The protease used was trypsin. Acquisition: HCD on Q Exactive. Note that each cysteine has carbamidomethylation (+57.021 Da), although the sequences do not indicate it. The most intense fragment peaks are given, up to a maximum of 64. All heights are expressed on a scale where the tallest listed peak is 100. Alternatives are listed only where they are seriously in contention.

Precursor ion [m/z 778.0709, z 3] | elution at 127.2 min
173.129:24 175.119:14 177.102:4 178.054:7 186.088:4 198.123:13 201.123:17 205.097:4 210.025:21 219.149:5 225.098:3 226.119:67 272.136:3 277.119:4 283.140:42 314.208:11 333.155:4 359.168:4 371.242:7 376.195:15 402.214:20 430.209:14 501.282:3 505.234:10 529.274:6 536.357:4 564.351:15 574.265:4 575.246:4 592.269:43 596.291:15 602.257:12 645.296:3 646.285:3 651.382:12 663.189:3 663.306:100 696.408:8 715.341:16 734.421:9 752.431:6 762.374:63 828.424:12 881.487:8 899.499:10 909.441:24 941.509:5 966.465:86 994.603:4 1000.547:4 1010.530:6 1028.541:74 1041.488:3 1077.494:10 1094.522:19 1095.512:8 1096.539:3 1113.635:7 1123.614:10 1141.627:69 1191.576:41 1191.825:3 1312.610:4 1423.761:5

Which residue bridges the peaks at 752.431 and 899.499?
For a gap of 147.068, the match is phenylalanine (F), with residue mass 147.068.

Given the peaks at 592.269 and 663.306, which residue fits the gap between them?
The two peaks differ by 71.037; this matches alanine (A), residue mass 71.037.

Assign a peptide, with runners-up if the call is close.
TVLIHSTFELPQGFVASESNR (0.99)

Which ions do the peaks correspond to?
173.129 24 a2
175.119 14 y1
177.102 4 internal-GF-CO
178.054 7 unassigned
186.088 4 internal-QG
198.123 13 internal-PQ-CO
201.123 17 b2
205.097 4 internal-GF
210.025 21 unassigned
219.149 5 unassigned
225.098 3 internal-HS
226.119 67 internal-PQ
272.136 3 y2-NH3
277.119 4 internal-FE
283.140 42 internal-PQG
314.208 11 b3
333.155 4 internal-QGF
359.168 4 y3-NH3
371.242 7 unassigned
376.195 15 y3
402.214 20 unassigned
430.209 14 internal-PQGF
501.282 3 unassigned
505.234 10 y4
529.274 6 internal-PQGFV
536.357 4 a5
564.351 15 b5
574.265 4 unassigned
575.246 4 y5-NH3
592.269 43 y5
596.291 15 y11++
602.257 12 unassigned
645.296 3 y6-H2O
646.285 3 y6-NH3
651.382 12 b6
663.189 3 unassigned
663.306 100 y6
696.408 8 unassigned
715.341 16 unassigned
734.421 9 b7-H2O
752.431 6 b7
762.374 63 y7
828.424 12 unassigned
881.487 8 b8-H2O
899.499 10 b8
909.441 24 y8
941.509 5 unassigned
966.465 86 y9
994.603 4 unassigned
1000.547 4 a9
1010.530 6 b9-H2O
1028.541 74 b9
1041.488 3 unassigned
1077.494 10 y10-NH3
1094.522 19 y10
1095.512 8 unassigned
1096.539 3 unassigned
1113.635 7 a10
1123.614 10 b10-H2O
1141.627 69 b10
1191.576 41 y11
1191.825 3 unassigned
1312.610 4 unassigned
1423.761 5 b13

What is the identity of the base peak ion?
m/z 663.306 is due to y6, that is, the last 6 residues (ASESNR), charge 1+.

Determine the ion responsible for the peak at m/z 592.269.
It is y5 at m/z 592.269: the last 5 residues (SESNR), charge 1+.

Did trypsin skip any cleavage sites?
None present.